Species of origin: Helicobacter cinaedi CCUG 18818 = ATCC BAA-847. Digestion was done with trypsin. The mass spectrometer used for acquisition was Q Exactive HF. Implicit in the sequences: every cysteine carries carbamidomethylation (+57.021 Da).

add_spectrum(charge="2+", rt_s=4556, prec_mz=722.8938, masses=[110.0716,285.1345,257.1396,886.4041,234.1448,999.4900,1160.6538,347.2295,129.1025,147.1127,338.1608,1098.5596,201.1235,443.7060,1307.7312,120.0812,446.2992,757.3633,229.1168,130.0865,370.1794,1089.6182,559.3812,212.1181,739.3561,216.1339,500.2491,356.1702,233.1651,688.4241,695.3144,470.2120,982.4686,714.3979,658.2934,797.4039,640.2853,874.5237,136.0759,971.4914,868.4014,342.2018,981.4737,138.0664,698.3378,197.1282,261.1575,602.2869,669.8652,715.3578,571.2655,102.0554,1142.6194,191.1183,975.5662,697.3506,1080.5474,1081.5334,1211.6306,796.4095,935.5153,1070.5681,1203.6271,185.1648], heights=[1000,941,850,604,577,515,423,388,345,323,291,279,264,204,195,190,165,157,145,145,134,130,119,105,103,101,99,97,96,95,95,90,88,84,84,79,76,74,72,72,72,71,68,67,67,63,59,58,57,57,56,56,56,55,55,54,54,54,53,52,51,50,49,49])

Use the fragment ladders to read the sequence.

Precursor record: m/z 722.8938 | charge 2+ | neutral mass 1443.773 Da.

y series, reading in from the C-terminus, initial value water plus a proton (19.018):
y1 147.1127: +128.0949 = K
y2 234.1448: +87.0321 = S
y3 347.2295: +113.0847 = L/I
y4 446.2992: +99.0697 = V
y5 559.3812: +113.0820 = L/I
y6 688.4241: +129.0429 = E
y8 874.5237: +186.0996 = a gap (could be S + V, in either order)
y9 975.5662: +101.0425 = T
y10 1089.6182: +114.0520 = N
y11 1160.6538: +71.0356 = A
y12 1307.7312: +147.0774 = F
Going from the last y ion to the whole peptide (MH+): 137.05 = H

b ladder, starting at 1.007 for a proton, read from the N-terminus:
b2 285.1345: +284.1272 = a gap (could be F + H, in either order)
b3 356.1702: +71.0357 = A
b4 470.2120: +114.0418 = N
b5 571.2655: +101.0535 = T
b6 658.2934: +87.0279 = S
b7 757.3633: +99.0699 = V
b8 886.4041: +129.0408 = E
b9 999.4900: +113.0859 = L/I
b10 1098.5596: +99.0696 = V
b11 1211.6306: +113.0710 = L/I
What remains between the final b ion and the whole peptide (MH+, less water)? 215.14 = a gap (could be K + S, in either order)

The peptide that matches is HFANTSVELVLSK, with a calculated mass of 1443.772 Da. The masses do not tell L from I, so that choice is not read from the ladders.

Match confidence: 0.99
Peak annotations: 110.0716 [H immonium] | 285.1345 [b2] | 257.1396 [a2] | 886.4041 [b8] | 234.1448 [y2] | 999.4900 [b9] | 1160.6538 [y11] | 347.2295 [y3] | 129.1025 [y1-H2O] | 147.1127 [y1] | 338.1608 [b3-H2O] | 1098.5596 [b10] | 201.1235 [int(LS)] | 443.7060 [b8++] | 1307.7312 [y12] | 120.0812 [F immonium] | 446.2992 [y4] | 757.3633 [b7] | 229.1168 [int(VE)] | 130.0865 [y1-NH3] | 370.1794 [b7-H2O++] | 1089.6182 [y10] | 559.3812 [y5] | 739.3561 [b7-H2O] | 216.1339 [y2-H2O] | 500.2491 [b9++] | 356.1702 [b3] | 688.4241 [y6] | 470.2120 [b4] | 982.4686 [b9-NH3] | 658.2934 [b6] | 640.2853 [b6-H2O] | 874.5237 [y8] | 971.4914 [a9] | 868.4014 [b8-H2O] | 342.2018 [int(VEL)] | 981.4737 [b9-H2O] | 571.2655 [b5] | 102.0554 [E immonium] | 975.5662 [y9] | 1080.5474 [b10-H2O] | 1081.5334 [b10-NH3] | 1211.6306 [b11] | 1070.5681 [a10]